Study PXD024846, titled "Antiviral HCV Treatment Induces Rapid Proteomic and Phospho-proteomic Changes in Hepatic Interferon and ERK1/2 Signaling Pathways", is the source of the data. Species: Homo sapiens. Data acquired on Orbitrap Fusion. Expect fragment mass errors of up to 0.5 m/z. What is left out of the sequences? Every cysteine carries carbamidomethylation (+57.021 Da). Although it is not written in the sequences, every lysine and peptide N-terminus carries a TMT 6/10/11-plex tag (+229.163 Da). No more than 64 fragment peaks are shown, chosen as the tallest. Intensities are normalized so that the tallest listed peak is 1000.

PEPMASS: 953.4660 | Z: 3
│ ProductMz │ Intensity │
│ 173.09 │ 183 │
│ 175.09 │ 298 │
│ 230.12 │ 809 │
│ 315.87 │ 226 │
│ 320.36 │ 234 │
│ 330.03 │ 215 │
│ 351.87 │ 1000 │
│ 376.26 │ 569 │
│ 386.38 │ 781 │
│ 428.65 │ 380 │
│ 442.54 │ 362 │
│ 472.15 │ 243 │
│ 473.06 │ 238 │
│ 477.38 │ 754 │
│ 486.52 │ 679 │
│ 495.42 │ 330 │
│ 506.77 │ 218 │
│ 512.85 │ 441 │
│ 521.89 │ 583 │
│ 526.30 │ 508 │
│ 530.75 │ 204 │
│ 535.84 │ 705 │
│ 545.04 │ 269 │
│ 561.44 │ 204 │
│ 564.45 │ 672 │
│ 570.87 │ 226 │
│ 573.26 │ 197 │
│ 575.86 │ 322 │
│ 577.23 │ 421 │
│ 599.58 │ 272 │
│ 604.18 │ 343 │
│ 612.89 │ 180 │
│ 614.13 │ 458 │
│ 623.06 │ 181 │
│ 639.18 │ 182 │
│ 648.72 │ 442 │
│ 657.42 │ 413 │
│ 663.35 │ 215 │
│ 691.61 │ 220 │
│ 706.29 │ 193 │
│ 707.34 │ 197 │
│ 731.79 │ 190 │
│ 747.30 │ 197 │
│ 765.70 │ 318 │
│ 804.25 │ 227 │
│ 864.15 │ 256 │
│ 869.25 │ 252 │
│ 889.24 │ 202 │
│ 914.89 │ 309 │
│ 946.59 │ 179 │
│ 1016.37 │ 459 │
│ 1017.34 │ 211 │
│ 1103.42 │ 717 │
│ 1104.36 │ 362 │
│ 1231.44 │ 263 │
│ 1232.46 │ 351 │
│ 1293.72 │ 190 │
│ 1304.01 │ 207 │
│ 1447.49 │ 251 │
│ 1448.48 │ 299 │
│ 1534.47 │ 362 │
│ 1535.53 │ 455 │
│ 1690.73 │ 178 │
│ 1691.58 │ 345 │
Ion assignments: 175.09 y1 | 330.03 y3-NH3 | 351.87 b2²⁺ | 386.38 b3-H3PO4²⁺ | 486.52 b5-H3PO4²⁺ | 564.45 b7-H3PO4²⁺ | 577.23 y5 | 614.13 b8-H3PO4²⁺ | 657.42 b9-H3PO4²⁺ | 663.35 b8²⁺ | 706.29 y6 | 765.70 b11-H3PO4²⁺ | 869.25 y7 or b3 | 946.59 b14-H3PO4²⁺ | 1016.37 y8 | 1017.34 y8+i | 1103.42 y9 | 1104.36 y9+i | 1231.44 y10 | 1293.72 b20-H3PO4²⁺ | 1447.49 y12 | 1534.47 y13 | 1690.73 y15
Assignment: KDS(+79.97)LSVGVSSEQSFYETETAR
Probability: 0.80
Other candidates: KDSLS(+79.97)VGVSSEQSFYETETAR, probability 0.15
Species: Homo sapiens